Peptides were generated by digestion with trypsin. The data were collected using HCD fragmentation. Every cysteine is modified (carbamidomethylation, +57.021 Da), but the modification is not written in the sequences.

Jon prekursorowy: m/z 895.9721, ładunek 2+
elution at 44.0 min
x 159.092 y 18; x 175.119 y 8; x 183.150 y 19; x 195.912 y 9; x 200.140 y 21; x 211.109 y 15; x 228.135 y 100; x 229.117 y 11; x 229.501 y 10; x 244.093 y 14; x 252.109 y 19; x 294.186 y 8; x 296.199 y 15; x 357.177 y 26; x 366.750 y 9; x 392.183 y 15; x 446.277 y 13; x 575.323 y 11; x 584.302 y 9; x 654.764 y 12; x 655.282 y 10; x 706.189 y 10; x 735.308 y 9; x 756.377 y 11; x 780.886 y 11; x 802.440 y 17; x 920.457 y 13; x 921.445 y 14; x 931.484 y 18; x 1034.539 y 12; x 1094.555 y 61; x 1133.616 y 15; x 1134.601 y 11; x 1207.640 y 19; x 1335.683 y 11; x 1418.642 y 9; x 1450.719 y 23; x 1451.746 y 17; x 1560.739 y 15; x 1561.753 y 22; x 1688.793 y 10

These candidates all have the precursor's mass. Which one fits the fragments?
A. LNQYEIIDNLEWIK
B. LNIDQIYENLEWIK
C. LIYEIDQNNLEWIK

LNIDQIYENLEWIK, option B. Compare the matched b and y ions: 4 for A, 10 for B and 3 for C.

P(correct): 99%
Matched peaks:
159.09,immonium W
200.14,a2
211.11,b2-NH3
228.14,b2
229.12,internal ID
244.09,internal DQ
357.18,internal IDQ
446.28,y3
575.32,y4
584.30,b5
802.44,y6
931.48,y7
1094.56,y8
1207.64,y9
1335.68,y10
1450.72,y11